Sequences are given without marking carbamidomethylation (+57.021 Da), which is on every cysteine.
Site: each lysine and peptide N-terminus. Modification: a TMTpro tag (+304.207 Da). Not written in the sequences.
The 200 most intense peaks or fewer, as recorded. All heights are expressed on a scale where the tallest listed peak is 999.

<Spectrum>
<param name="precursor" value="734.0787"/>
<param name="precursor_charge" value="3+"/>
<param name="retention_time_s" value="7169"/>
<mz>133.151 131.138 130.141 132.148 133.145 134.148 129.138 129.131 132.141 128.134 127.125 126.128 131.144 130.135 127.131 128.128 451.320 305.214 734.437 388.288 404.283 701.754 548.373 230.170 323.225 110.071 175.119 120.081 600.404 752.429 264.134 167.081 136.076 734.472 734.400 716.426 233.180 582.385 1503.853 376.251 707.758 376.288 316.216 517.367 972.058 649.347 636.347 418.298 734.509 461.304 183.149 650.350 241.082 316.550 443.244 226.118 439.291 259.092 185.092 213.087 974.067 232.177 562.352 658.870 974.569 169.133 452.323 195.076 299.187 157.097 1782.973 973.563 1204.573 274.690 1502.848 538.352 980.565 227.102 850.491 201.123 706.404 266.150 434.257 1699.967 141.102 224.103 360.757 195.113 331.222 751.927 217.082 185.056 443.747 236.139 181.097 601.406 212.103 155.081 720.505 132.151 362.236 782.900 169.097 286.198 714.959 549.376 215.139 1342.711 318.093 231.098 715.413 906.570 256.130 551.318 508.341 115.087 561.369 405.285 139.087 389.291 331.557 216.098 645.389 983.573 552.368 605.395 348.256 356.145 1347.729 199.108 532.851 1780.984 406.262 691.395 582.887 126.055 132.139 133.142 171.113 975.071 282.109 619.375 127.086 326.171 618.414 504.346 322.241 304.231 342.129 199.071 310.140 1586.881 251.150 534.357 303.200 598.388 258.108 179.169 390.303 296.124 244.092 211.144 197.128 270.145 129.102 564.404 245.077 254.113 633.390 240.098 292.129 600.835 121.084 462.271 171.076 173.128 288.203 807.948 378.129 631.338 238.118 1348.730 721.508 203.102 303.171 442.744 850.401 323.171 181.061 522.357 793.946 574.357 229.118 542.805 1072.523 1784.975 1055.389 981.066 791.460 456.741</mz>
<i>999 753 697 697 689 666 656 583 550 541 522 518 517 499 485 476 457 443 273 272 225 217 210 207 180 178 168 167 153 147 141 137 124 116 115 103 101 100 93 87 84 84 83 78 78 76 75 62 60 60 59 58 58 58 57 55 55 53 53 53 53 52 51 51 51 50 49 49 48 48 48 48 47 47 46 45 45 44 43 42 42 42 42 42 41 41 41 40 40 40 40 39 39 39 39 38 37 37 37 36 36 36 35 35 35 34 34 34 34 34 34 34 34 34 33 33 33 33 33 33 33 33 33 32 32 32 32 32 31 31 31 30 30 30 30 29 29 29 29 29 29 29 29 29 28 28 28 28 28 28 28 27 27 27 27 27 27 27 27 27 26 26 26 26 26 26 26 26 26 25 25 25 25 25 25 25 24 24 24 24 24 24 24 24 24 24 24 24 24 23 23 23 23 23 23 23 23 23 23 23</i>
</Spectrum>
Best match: VLT[+79.9663]PEEQLADKLR (90%)
Mods: phosphorylation on T3 | Chemical formula: C82[13C]14H165N20[15N]4O31P | Explained intensity: 57% | Bonds covered: 8 of 12 | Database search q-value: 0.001 | From protein: Eukaryotic translation initiation factor 3 subunit J (EIF3J, O75822) | Residues: 107-119 | Protein's organism: Homo sapiens | Observed mass: 2199.214 Da
Fragment annotation:
175.12	y1
288.20	y2
720.51	y3
360.76	y3++
906.57	y5
574.36	y7++
1502.85	y10
751.93	y10++
404.28	b1
517.37	b2
600.40	b3-H3PO4
376.29	a1
305.21	tag ion
126.13	tag reporter
127.13	tag reporter
127.13	tag reporter
128.13	tag reporter
128.13	tag reporter
129.13	tag reporter
129.14	tag reporter
130.14	tag reporter
130.14	tag reporter
131.14	tag reporter
131.14	tag reporter
132.14	tag reporter
132.14	tag reporter
132.15	tag reporter
132.15	tag reporter
133.14	tag reporter
133.15	tag reporter
133.15	tag reporter
134.15	tag reporter
405.29	b1 M+1
601.41	b3-H3PO4 M+1
721.51	y3 M+1

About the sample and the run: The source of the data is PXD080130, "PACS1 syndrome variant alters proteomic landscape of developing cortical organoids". The origin of the sample is Homo sapiens. Sample details: material: cortical organoids. Enzyme: trypsin. Instrument = Orbitrap Fusion Lumos; fragmentation = HCD.